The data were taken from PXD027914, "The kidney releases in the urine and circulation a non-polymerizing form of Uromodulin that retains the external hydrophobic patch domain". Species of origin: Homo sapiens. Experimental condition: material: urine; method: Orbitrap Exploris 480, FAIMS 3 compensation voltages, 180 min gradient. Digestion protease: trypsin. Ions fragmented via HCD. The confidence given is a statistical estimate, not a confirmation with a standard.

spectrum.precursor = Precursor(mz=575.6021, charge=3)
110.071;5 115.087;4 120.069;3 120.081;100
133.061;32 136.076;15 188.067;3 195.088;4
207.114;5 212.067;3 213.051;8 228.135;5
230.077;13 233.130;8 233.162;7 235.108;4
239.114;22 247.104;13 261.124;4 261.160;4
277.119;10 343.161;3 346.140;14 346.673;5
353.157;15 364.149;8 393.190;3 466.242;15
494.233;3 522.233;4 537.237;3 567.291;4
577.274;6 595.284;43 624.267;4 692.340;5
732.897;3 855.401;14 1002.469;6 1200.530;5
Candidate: THNLEPYFESFINN
Confidence in the match: 99%
Modified residues: none
Elemental formula: C79H109N19O25
Error: +0.2 ppm
Intensity explained: 90%
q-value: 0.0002
Source protein: Keratin, type II cytoskeletal 1 (KRT1, P04264)
Location: 224-237
Taxon: Homo sapiens
Cleavage: one end was not made by the enzyme
Interpreted peaks: 110.071: Imm-H; 120.081: Imm-F; 133.061: y1; 136.076: Imm-Y; 207.114: int(SF-CO); 228.135: int(NL); 230.077: y2-NH3; 233.130: int(PY-CO); 235.108: int(SF); 239.114: b2; 247.104: y2; 261.124: int(PY); 261.160: int(FI); 277.119: int(FE); 343.161: y3-NH3; 346.140: int(FES-H2O); 346.673: b6++; 353.157: b3; 364.149: int(FES); 466.242: b4; 494.233: int(HNLE); 537.237: int(EPYF); 567.291: a5; 577.274: b5-H2O; 595.284: b5; 624.267: int(PYFES); 692.340: b6; 855.401: b7; 1002.469: b8; 1200.530: b10-H2O